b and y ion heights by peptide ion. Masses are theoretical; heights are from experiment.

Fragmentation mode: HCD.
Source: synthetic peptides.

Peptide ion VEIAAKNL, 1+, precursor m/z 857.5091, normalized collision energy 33
[229.118, 1.00] <b2>
[246.145, 0.18] <y2>
[342.202, 0.67] <b3>
[374.240, 0.49] <y3>
[413.239, 0.48] <b4>
[445.277, 0.21] <y4>
[484.277, 0.24] <b5>
[516.314, 0.13] <y5>
[612.372, 0.10] <b6>
[629.398, 0.11] <y6>
[726.414, 0.24] <b7>

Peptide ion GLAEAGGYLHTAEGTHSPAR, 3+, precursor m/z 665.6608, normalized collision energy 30
[171.113, 0.63] <b2>
[175.119, 0.35] <y1>
[242.150, 0.48] <b3>
[246.156, 0.22] <y2>
[284.154, 0.07] <y5++>
[343.209, 0.19] <y3>
[363.188, 0.07] <y7++>
[371.193, 0.13] <b4>
[430.241, 0.15] <y4>
[442.230, 0.07] <b5>
[513.752, 0.11] <y10++>
[567.300, 0.07] <y5>
[582.281, 0.28] <y11++>
[638.823, 0.11] <y12++>
[719.336, 0.08] <b8>
[720.355, 0.11] <y13++>
[725.369, 0.19] <y7>
[748.866, 0.19] <y14++>
[777.376, 1.00] <y15++>
[783.371, 0.07] <b16++>
[812.895, 0.97] <y16++>
[854.411, 0.14] <y8>
[877.416, 0.46] <y17++>
[912.935, 0.66] <y18++>
[925.449, 0.20] <y9>
[1026.496, 0.31] <y10>
[1163.555, 0.15] <y11>

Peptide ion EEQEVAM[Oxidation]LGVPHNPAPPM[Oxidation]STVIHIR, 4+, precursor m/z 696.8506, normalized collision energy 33
[175.119, 0.06] <y1>
[213.135, 0.01] <y3++>
[259.092, 0.06] <b2>
[269.677, 0.02] <y4++>
[288.203, 0.03] <y2>
[319.211, 0.02] <y5++>
[369.735, 0.01] <y6++>
[387.151, 0.05] <b3>
[413.251, 0.02] <y7++>
[425.262, 0.09] <y3>
[445.580, 0.01] <y12+++>
[486.768, 0.01] <y8++>
[516.194, 0.06] <b4>
[529.280, 0.02] <y14+++>
[535.295, 0.11] <y9++>
[538.346, 0.16] <y4>
[561.631, 0.05] <y15+++>
[583.821, 1.00] <y10++>
[613.661, 0.03] <y17+++>
[619.340, 0.03] <y11++>
[637.414, 0.10] <y5>
[651.356, 0.01] <y18+++>
[667.866, 0.06] <y12++>
[686.299, 0.01] <b6>
[700.368, 0.01] <y19+++>
[724.047, 0.01] <y20+++>
[724.888, 0.03] <y13++>
[738.462, 0.06] <y6>
[793.417, 0.02] <y14++>
[825.494, 0.16] <y7>
[841.943, 0.13] <y15++>
[858.406, 0.01] <b16++>
[891.478, 0.02] <y16++>
[919.988, 0.05] <y17++>
[972.530, 0.04] <y8>
[976.530, 0.05] <y18++>
[1003.440, 0.01] <b9>
[1069.582, 0.13] <y9>
[1085.567, 0.01] <y20++>
[1166.635, 0.15] <y10>
[1334.725, 0.04] <y12>

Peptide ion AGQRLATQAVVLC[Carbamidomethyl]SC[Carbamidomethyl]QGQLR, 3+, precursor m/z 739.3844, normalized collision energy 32
[175.119, 0.26] <y1>
[288.203, 0.15] <y2>
[381.190, 0.02] <y6++>
[413.226, 0.02] <b4>
[413.730, 0.30] <b8++>
[416.262, 0.07] <y3>
[449.249, 1.00] <b9++>
[473.283, 0.28] <y4>
[498.783, 0.37] <b10++>
[504.721, 0.11] <y8++>
[526.310, 0.04] <b5>
[548.317, 0.17] <b11++>
[561.263, 0.05] <y9++>
[601.342, 0.14] <y5>
[698.394, 0.07] <b7>
[761.372, 0.27] <y6>
[826.453, 0.15] <b8>
[848.404, 0.66] <y7>
[897.490, 0.57] <b9>
[996.559, 0.50] <b10>
[1008.435, 0.84] <y8>
[1095.627, 0.31] <b11>
[1121.519, 0.61] <y9>
[1208.711, 0.14] <b12>
[1220.587, 0.30] <y10>
[1368.742, 0.03] <b13>

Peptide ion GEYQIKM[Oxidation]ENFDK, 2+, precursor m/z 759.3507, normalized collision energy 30
[147.113, 0.49] <y1>
[187.071, 0.34] <b2>
[262.140, 0.56] <y2>
[350.135, 0.41] <b3>
[409.208, 0.28] <y3>
[478.193, 0.51] <b4>
[520.758, 0.05] <y8++>
[523.251, 0.29] <y4>
[584.787, 0.15] <y9++>
[591.277, 0.27] <b5>
[652.294, 0.19] <y5>
[666.319, 1.00] <y10++>
[730.840, 0.06] <y11++>
[799.329, 0.39] <y6>
[866.408, 0.06] <b7>
[927.424, 0.91] <y7>
[995.450, 0.13] <b8>
[1040.508, 0.53] <y8>
[1109.493, 0.11] <b9>
[1168.567, 0.14] <y9>
[1256.562, 0.08] <b10>
[1331.630, 0.06] <y10>
[1371.589, 0.14] <b11>

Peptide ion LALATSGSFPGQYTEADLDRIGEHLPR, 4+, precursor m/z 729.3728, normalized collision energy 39
[175.119, 0.47] <y1>
[185.128, 1.00] <b2>
[272.172, 0.52] <y2>
[298.213, 0.38] <b3>
[369.250, 0.08] <b4>
[385.256, 0.09] <y3>
[470.297, 0.02] <b5>
[489.286, 0.45] <y8++>
[522.315, 0.35] <y4>
[546.799, 0.07] <y9++>
[603.341, 0.65] <y10++>
[651.357, 0.03] <y5>
[660.855, 0.14] <y11++>
[689.680, 0.09] <y18+++>
[696.373, 0.35] <y12++>
[701.383, 0.05] <b8>
[708.379, 0.16] <y6>
[760.894, 0.27] <y13++>
[811.418, 0.56] <y14++>
[821.463, 0.15] <y7>
[892.950, 0.36] <y15++>
[956.979, 0.04] <y16++>
[985.490, 0.37] <y17++>
[1034.016, 0.51] <y18++>
[1107.551, 0.05] <y19++>

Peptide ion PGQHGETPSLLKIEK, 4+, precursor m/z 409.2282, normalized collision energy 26
[147.113, 0.47] <y1>
[155.081, 0.14] <b2>
[210.603, 0.48] <b4++>
[239.114, 0.13] <b5++>
[259.171, 0.08] <y4++>
[303.635, 0.22] <b6++>
[315.713, 0.25] <y5++>
[354.159, 0.43] <b7++>
[389.239, 0.51] <y3>
[420.199, 0.08] <b4>
[446.201, 1.00] <b9++>
[451.258, 0.23] <y12+++>
[453.586, 0.12] <b13+++>
[464.297, 0.34] <y8++>
[496.600, 0.18] <b14+++>
[502.743, 0.35] <b10++>
[512.951, 0.97] <y14+++>
[514.821, 0.28] <y9++>
[517.334, 0.50] <y4>
[607.853, 0.29] <y11++>
[630.419, 0.37] <y5>
[676.383, 0.12] <y12++>
[707.311, 0.13] <b7>
[830.535, 0.13] <y7>
[927.587, 0.14] <y8>
[1004.480, 0.09] <b10>

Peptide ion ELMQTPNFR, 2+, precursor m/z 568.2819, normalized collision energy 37
[175.119, 0.37] <y1>
[243.134, 0.34] <b2>
[267.145, 0.08] <y4++>
[322.187, 0.08] <y2>
[374.174, 0.03] <b3>
[436.230, 0.06] <y3>
[502.233, 0.01] <b4>
[533.283, 1.00] <y4>
[634.331, 0.62] <y5>
[762.389, 0.52] <y6>
[893.430, 0.46] <y7>

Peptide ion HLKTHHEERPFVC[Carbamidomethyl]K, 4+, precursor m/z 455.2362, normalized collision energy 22
[147.113, 0.07] <y1>
[251.150, 0.26] <b2>
[309.180, 0.31] <b5++>
[377.709, 0.22] <b6++>
[390.204, 0.16] <b9+++>
[401.198, 1.00] <y9+++>
[442.230, 0.21] <b7++>
[446.884, 0.10] <y10+++>
[468.242, 0.38] <y7++>
[480.293, 0.04] <b4>
[480.566, 0.06] <y11+++>
[504.600, 0.12] <b12+++>
[506.752, 0.05] <b8++>
[523.265, 0.59] <y12+++>
[532.763, 0.42] <y8++>
[557.944, 0.32] <b13+++>
[560.959, 0.74] <y13+++>
[584.802, 0.05] <b9++>
[601.293, 0.49] <y9++>
[617.352, 0.23] <b5>
[650.333, 0.09] <y5>
[669.822, 0.06] <y10++>
[720.346, 0.07] <y11++>